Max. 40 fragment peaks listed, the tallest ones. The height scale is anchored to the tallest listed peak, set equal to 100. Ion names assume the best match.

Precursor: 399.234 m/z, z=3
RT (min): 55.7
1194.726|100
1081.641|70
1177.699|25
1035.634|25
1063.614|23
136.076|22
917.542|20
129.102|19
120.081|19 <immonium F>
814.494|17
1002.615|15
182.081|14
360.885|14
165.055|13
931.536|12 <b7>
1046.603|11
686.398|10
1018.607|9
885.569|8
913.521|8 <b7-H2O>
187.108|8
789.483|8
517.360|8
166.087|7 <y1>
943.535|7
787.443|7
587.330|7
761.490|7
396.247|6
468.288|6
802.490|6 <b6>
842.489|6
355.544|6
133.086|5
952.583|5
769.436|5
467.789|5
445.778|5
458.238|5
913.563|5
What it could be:
  RKFLEKEVF (strong, 90%)
Modifications: none | Elemental formula: C57H90N14O14 | Matched intensity: 9% | Cleavages seen: 3 of 8 | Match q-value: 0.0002 | Protein match: Protein polybromo-1 (PBRM1, Q86U86) | Position in protein: 1010-1018 | Species: Homo sapiens

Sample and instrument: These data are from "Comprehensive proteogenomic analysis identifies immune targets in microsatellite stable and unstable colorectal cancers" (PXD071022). The sample was taken from Homo sapiens. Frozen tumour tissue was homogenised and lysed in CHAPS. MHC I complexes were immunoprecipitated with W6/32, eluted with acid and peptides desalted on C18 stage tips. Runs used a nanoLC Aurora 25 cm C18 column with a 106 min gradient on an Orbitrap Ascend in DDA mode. Recorded for this sample: material: primary tumor tissue (colon); clinical group: colorectal adenocarcinoma; extract: HLA class I peptides (W6/32 immunoprecipitation). A protease was not used on the sample before the peptides were measured. Instrument of acquisition: Orbitrap Ascend.